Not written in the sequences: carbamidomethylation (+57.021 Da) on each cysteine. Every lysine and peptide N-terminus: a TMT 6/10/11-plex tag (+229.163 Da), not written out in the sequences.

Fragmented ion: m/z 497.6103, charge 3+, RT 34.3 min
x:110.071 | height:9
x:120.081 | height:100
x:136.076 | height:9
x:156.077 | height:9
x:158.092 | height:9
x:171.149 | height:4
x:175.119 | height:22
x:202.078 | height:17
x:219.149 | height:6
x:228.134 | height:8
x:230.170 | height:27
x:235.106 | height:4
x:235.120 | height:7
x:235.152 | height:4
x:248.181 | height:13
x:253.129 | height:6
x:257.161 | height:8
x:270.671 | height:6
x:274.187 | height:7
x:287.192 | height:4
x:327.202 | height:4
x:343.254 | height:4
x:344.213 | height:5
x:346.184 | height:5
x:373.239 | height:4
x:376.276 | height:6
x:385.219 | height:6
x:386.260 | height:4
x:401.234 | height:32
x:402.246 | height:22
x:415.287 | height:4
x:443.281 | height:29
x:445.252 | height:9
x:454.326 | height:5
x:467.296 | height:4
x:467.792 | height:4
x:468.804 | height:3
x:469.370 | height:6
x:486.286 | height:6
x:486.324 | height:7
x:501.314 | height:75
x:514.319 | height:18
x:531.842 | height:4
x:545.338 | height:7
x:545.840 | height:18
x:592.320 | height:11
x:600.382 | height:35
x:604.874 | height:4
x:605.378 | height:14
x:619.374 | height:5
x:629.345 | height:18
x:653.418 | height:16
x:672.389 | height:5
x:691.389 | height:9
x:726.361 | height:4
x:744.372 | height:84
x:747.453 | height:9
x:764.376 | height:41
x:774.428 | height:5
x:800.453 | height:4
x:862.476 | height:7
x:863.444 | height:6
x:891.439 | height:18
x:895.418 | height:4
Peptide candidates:
- GNLDN[Deamidated]FVVQVR	secure
Monoisotopic mass: 1489.8092 Da; Explained intensity: 62%; Backbone bonds with an ion: 10 of 10; Observed mass: 1489.809 Da
Peak labels:
- y1, 175.12
- y2, 274.19
- y3, 402.25
- y4, 501.31
- y5, 600.38
- y6, 747.45
- y7, 862.48
- b1, 287.19
- b2, 401.23
- b3, 514.32
- b4, 629.35
- b5, 744.37
- b6, 891.44
- y1-NH3, 158.09
- y2-NH3, 257.16
- y3-NH3, 385.22
- b5-H2O, 726.36
- a2, 373.24
- a3, 486.32
- a6, 863.44
- int(NL), 228.13
- int(VVQ), 327.20
- imm(F), 120.08
- whole tag, 230.17

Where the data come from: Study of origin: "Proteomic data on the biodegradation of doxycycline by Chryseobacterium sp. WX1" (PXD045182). Organism(s): Chryseobacterium sp. P567. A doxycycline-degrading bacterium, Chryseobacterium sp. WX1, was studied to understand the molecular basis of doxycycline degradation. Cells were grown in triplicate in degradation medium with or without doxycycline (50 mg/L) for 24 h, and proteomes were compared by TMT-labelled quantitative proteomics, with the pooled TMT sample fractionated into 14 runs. Conditions of this sample: strain: WX1; material: cells; time: 24 h; medium: doxycycline degradation medium. Cleaved with trypsin. Fragmentation: HCD; instrument: Orbitrap Exploris 480.